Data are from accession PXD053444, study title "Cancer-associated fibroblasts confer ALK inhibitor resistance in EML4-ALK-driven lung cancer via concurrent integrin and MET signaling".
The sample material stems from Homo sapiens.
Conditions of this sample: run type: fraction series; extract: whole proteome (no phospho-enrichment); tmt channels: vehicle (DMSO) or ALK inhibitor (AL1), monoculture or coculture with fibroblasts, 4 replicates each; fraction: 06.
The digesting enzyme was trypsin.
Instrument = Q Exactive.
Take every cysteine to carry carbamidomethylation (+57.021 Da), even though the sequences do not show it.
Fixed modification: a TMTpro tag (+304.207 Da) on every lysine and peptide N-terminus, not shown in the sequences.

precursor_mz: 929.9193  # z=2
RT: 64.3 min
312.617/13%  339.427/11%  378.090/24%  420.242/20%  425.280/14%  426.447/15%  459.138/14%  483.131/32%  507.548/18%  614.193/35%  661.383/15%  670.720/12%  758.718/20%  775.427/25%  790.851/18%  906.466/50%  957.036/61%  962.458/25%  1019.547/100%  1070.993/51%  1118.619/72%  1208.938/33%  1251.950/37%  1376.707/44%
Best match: DIQNMIVEECGCS
Confidence in the match: near certain, 99%
Alternatives: none
Modified residues: only the fixed ones; Elemental formula: C68[13C]7H124N18[15N]2O28S3; Precursor error: +0.5 ppm; Bond coverage: 7 of 12; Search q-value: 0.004; Source protein: Inhibin beta A chain (INHBA, P08476); Residues: 414-426; Taxon: Homo sapiens; Observed mass: 1857.824 Da; Stretches of unproven order: I2-Q3, C10-S13
Identified fragments: 378.090 (CGC internal), 420.242 (b(1)), 483.131 (y(4)), 661.383 (b(3)), 775.427 (b(4)), 906.466 (b(5)), 1019.547 (b(6)), 1118.619 (b(7)), 1376.707 (b(9))